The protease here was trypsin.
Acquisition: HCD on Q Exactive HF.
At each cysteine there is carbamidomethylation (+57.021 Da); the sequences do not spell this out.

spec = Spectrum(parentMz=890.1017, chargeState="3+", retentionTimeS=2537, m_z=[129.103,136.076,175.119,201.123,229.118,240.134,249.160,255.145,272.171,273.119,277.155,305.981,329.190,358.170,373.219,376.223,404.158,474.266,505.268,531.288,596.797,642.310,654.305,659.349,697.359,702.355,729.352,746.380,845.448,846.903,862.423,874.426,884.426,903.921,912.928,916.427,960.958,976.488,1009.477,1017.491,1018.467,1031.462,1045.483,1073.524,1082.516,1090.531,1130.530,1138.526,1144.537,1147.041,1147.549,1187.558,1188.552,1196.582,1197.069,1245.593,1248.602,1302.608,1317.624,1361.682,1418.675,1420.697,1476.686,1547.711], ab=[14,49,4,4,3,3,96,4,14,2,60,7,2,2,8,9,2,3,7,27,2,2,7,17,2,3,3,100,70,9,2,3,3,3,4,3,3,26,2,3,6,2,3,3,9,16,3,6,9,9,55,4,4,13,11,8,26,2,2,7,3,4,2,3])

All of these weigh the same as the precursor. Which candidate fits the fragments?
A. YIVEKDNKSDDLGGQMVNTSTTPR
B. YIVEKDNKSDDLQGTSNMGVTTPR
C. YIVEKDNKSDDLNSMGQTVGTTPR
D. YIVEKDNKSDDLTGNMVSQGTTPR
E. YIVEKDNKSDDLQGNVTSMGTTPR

Result: D, YIVEKDNKSDDLTGNMVSQGTTPR.

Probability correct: 99%
Peak labels: immonium Y at 136.08, y1 at 175.12, internal VE-CO at 201.12, internal VE at 229.12, a2 at 249.16, y2-NH3 at 255.15, y2 at 272.17, internal TGN at 273.12, b2 at 277.16, internal KDN at 358.17, y3 at 373.22, b3 at 376.22, internal TGNM at 404.16, y4 at 474.27, b4 at 505.27, y5 at 531.29, b10(2+) at 596.80, b11(2+) at 654.31, y6 at 659.35, y7-NH3 at 729.35, y7 at 746.38, y8 at 845.45, b15(2+) at 846.90, b7 at 862.42, parent-NH3(3+) at 884.43, y18(2+) at 960.96, y9 at 976.49, y19-H2O(2+) at 1009.48, y19(2+) at 1018.47, y20(2+) at 1082.52, y10 at 1090.53, y11-NH3 at 1130.53, y21-NH3(2+) at 1138.53, y21(2+) at 1147.04, y11 at 1147.55, y22-H2O(2+) at 1187.56, y22(2+) at 1196.58, y12 at 1248.60, y13 at 1361.68, b12 at 1420.70